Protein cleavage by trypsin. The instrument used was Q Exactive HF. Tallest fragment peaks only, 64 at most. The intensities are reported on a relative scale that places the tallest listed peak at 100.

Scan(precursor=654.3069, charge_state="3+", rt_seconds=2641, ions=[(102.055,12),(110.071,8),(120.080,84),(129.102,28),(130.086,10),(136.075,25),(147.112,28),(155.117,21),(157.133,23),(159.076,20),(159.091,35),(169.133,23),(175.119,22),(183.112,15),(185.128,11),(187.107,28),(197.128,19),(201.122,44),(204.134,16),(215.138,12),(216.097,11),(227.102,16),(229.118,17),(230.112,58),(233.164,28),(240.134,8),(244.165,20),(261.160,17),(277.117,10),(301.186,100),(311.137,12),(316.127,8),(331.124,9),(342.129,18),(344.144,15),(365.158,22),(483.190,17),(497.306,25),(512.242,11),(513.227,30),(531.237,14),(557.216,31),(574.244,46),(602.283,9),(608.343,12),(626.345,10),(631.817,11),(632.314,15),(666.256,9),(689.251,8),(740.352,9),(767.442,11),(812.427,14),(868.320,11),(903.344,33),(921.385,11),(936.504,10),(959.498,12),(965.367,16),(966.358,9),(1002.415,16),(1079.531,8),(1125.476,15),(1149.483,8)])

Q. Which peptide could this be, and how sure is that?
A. DVTHSTM(+15.99)N(+0.98)VFWEPVPGK [90%]

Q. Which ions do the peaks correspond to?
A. 102.055 is immonium E, 110.071 is immonium H, 120.080 is immonium F, 129.102 is y1-H2O+, 130.086 is y1-NH3+, 147.112 is y1+, 159.091 is immonium W, 187.107 is a2+, 204.134 is y2+, 301.186 is y3+, 497.306 is y5+, 608.343 is y6-H2O+, 626.345 is y6+, 812.427 is y7+, 903.344 is b8+, 959.498 is y8+, 1002.415 is b9+, 1149.483 is b10+

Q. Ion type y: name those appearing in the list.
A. y1, y2, y3, y5, y6, y7 and y8.

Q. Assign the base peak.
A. m/z 301.186, ion y3+, the last 3 residues (PGK), charge 1+.

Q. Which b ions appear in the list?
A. b8, b9 and b10.

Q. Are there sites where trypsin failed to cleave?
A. None present.